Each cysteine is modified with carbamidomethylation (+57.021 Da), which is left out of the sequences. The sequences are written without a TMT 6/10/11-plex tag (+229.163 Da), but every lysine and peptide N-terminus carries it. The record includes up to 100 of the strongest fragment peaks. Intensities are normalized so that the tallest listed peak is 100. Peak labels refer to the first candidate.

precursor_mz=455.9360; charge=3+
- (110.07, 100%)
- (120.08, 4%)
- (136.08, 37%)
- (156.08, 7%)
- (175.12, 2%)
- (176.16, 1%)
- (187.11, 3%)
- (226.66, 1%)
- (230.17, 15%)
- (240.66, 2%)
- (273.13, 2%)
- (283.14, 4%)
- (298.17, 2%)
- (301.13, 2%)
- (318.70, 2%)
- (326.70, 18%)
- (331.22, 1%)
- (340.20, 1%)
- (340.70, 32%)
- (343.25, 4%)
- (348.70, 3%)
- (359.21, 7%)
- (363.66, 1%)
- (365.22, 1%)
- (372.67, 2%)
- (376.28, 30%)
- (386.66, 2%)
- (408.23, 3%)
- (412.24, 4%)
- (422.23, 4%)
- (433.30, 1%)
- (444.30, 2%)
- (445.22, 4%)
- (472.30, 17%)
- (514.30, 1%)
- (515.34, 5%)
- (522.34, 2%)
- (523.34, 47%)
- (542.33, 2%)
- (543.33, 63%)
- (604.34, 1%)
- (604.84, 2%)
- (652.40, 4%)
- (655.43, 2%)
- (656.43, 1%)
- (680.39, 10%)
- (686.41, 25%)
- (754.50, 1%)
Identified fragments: 110.07 is imm. H, 120.08 is imm. F, 136.08 is imm. Y, 230.17 is intact tag, 273.13 is int. HY-CO, 301.13 is int. HY, 331.22 is a(1), 340.70 is b(4)++, 359.21 is b(1), 376.28 is y(1), 412.24 is y(4)++, 422.23 is b(5)++, 444.30 is a(2), 472.30 is b(2), 515.34 is a(3), 523.34 is y(2), 543.33 is b(3), 652.40 is a(4), 680.39 is b(4), 686.41 is y(3)
Match: ELAHYFK
Confidence: 0.99
Molecular formula: C60[13C]8H102N12[15N]2O15
Monoisotopic mass: 1364.7858 Da
Error: +0.3 ppm
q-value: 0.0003
From protein: Putative sulfate exporter family transporter (DQK91_12760, A0A6P1ZIS2)
Location: 512-518
Protein's organism: Oceanidesulfovibrio marinus
Residues whose order the peaks leave open: none

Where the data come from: The analysed material came from Oceanidesulfovibrio marinus. Sample conditions: run type: fraction series; strain: CS1; material: cells. Digestion was done with trypsin. Setup: Q Exactive Plus, HCD.